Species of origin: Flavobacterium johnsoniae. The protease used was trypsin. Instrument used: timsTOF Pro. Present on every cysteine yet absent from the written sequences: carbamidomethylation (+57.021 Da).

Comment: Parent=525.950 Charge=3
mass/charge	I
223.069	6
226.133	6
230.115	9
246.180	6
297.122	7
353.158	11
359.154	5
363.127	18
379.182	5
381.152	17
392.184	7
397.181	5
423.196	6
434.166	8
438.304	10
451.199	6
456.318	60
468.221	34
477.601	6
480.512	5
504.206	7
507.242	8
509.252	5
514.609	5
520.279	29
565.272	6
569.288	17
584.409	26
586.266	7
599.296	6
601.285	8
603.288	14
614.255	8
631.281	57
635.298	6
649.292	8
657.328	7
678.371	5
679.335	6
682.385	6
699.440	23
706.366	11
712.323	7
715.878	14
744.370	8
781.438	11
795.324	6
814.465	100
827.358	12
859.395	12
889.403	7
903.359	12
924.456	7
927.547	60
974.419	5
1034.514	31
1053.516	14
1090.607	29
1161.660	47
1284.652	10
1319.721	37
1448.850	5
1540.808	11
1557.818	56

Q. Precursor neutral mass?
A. Subtract 1.00728 from the m/z and multiply the result by 3: 1574.828 Da.

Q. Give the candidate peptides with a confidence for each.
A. QQGTAYIDDKPIVK
Estimated probability: 99%

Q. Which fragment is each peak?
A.
- 814.47: y7
- 456.32: y4
- 927.55: y8
- 631.28: b6-18
- 1161.66: y10
- 1319.72: y12
- 468.22: b5-18
- 520.28: precursor-17(3+)
- 1090.61: y9
- 584.41: y5
- 699.44: y6
- 715.88: y13-17(2+)
- 859.40: b8-18
- 706.37: b13-18(2+)
- 438.30: y4-18
- 230.12: internal GTA
- 649.29: b6
- 744.37: b7-18
- 657.33: b12-17(2+)
- 297.12: b3-17
- 246.18: y2
- 359.15: internal DDK
- 397.18: b4-18
- 974.42: b9-18

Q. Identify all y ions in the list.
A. y2, y4, y5, y6, y7, y8, y9, y10 and y12.